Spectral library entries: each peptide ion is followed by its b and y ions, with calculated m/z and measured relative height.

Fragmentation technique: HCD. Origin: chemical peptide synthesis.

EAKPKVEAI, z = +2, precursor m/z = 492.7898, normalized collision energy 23
132.102, int 213 y1
201.087, int 96 b2
203.139, int 339 y2
327.203, int 21 b6^2
329.182, int 60 b3
332.182, int 58 y3
391.724, int 63 b7^2
392.750, int 287 y7^2
427.243, int 257 b8^2
428.269, int 386 y8^2
431.250, int 30 y4
554.330, int 20 b5
559.345, int 29 y5
653.398, int 94 b6
656.398, int 999 y6
782.441, int 180 b7
784.493, int 118 y7
853.478, int 141 b8

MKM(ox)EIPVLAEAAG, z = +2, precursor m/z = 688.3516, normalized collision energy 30
147.076, int 189 y2
218.114, int 121 y3
347.156, int 69 y4
373.682, int 226 b6^2
407.178, int 40 b3
418.193, int 50 y5
423.217, int 300 b7^2
479.759, int 999 b8^2
515.277, int 955 b9^2
531.277, int 27 y6
536.221, int 128 b4
579.799, int 518 b10^2
615.317, int 74 b11^2
649.305, int 616 b5
727.398, int 107 y8
845.426, int 866 b7
958.510, int 408 b8
1029.547, int 187 b9
1158.590, int 81 b10

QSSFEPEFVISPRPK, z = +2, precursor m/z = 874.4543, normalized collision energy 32
147.113, int 40 y1
216.098, int 128 b2
303.130, int 42 b3
497.319, int 134 y4
579.241, int 87 b5
584.352, int 273 y5
585.338, int 186 y10^2
697.436, int 166 y6
766.909, int 35 y13^2
796.504, int 124 y7
801.402, int 19 b14^2
810.425, int 31 y14^2
943.572, int 137 y8
1051.473, int 26 b9
1169.668, int 999 y10
1298.710, int 152 y11
1445.779, int 62 y12
1532.811, int 75 y13
1619.843, int 18 y14

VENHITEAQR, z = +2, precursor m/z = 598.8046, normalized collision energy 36
175.119, int 124 y1
229.118, int 120 b2
303.178, int 24 y2
343.161, int 29 b3
374.215, int 168 y3
427.728, int 199 y7^2
480.220, int 175 b4
484.749, int 124 y8^2
503.257, int 108 y4
549.270, int 67 y9^2
593.304, int 58 b5
604.305, int 999 y5
694.352, int 15 b6
717.389, int 692 y6
823.394, int 14 b7
854.448, int 178 y7
894.432, int 16 b8
968.491, int 152 y8
1097.533, int 25 y9

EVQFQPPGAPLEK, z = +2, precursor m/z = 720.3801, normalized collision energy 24
147.113, int 8 y1
229.118, int 16 b2
356.205, int 3 y7^2
357.177, int 169 b3
404.732, int 26 y8^2
486.292, int 45 y4
504.245, int 81 b4
542.295, int 3 y10^2
557.329, int 4 y5
606.325, int 44 y11^2
632.304, int 133 b5
711.404, int 65 y7
729.357, int 9 b6
808.456, int 999 y8
936.515, int 64 y9
954.468, int 20 b9
1083.583, int 99 y10
1211.642, int 12 y11

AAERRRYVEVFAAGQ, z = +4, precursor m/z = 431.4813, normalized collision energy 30
143.081, int 28 b2
147.076, int 295 y1
204.098, int 147 y2
275.135, int 7 y3
334.858, int 6 b8^3
370.717, int 8 b6^2
377.872, int 313 b9^3
410.895, int 219 b10^3
459.918, int 538 b11^3
483.597, int 721 b12^3
484.600, int 69 y12^3
501.783, int 11 b8^2
507.276, int 131 b13^3
526.283, int 69 b14^3
566.305, int 211 b9^2
615.839, int 552 b10^2
689.373, int 779 b11^2
724.891, int 999 b12^2
726.397, int 97 y12^2
760.410, int 48 b13^2
788.921, int 29 b14^2